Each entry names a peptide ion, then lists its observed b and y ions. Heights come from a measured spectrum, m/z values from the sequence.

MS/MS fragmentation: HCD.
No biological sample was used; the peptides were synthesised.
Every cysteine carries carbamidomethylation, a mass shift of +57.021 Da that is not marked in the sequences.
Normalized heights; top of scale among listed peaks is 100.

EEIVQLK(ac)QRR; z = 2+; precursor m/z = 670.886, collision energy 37
175.1190 ... 48 (y1)
259.0925 ... 100 (b2)
372.1765 ... 44 (b3)
435.7670 ... 8 (y6(2+))
541.8433 ... 46 (y8(2+))
606.3646 ... 12 (y9(2+))
870.5268 ... 7 (y6)

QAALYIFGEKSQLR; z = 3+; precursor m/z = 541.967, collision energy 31
136.0737 ... 14 (immonium Y)
175.1190 ... 6 (y1)
200.1030 ... 7 (b2)
271.1401 ... 3 (b3)
288.2030 ... 2 (y2)
316.1979 ... 5 (y5(2+))
409.2299 ... 15 (y7(2+))
416.2616 ... 3 (y3)
482.7642 ... 66 (y8(2+))
503.2936 ... 24 (y4)
539.3062 ... 57 (y9(2+))
620.8379 ... 100 (y10(2+))
631.3886 ... 16 (y5)
677.3799 ... 23 (y11(2+))
712.8984 ... 33 (y12(2+))
748.4170 ... 9 (y13(2+))
760.4312 ... 7 (y6)
817.4526 ... 40 (y7)
964.5211 ... 40 (y8)
1077.6051 ... 7 (y9)
1240.6685 ... 2 (y10)

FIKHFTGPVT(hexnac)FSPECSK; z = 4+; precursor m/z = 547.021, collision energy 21
261.1598 ... 5 (b2)
310.6391 ... 33 (y5(2+))
354.1551 ... 16 (y6(2+))
427.6893 ... 6 (y7(2+))
464.7556 ... 17 (b8(2+))
514.2898 ... 98 (b9(2+))
620.2708 ... 100 (y5)
707.3029 ... 70 (y6)
854.3713 ... 45 (y7)

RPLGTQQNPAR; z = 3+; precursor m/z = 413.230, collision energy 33
172.1080 ... 15 (y3(2+))
175.1190 ... 32 (y1)
229.1295 ... 4 (y4(2+))
246.1561 ... 11 (y2)
254.1611 ... 27 (b2)
327.1901 ... 6 (b6(2+))
343.2088 ... 100 (y3)
367.2452 ... 24 (b3)
391.2194 ... 2 (b7(2+))
424.2667 ... 31 (b4)
457.2518 ... 55 (y4)
525.3143 ... 38 (b5)
585.3104 ... 40 (y5)
653.3729 ... 32 (b6)
713.3689 ... 3 (y6)
781.4315 ... 14 (b7)
895.4744 ... 3 (b8)

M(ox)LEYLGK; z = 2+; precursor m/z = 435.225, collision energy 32
147.1128 ... 30 (y1)
204.1343 ... 100 (y2)
261.1267 ... 19 (b2)
317.2183 ... 45 (y3)
390.1693 ... 18 (b3)
480.2816 ... 41 (y4)
553.2327 ... 3 (b4)
609.3243 ... 52 (y5)
722.4083 ... 19 (y6)

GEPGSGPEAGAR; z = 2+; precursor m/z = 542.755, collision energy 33
187.0713 ... 4 (b2)
300.6586 ... 1 (y6(2+))
303.1775 ... 2 (y3)
374.2146 ... 3 (y4)
449.7225 ... 100 (y10(2+))
600.3100 ... 8 (y6)
657.3315 ... 9 (y7)
744.3635 ... 10 (y8)
801.3849 ... 15 (y9)
898.4377 ... 10 (y10)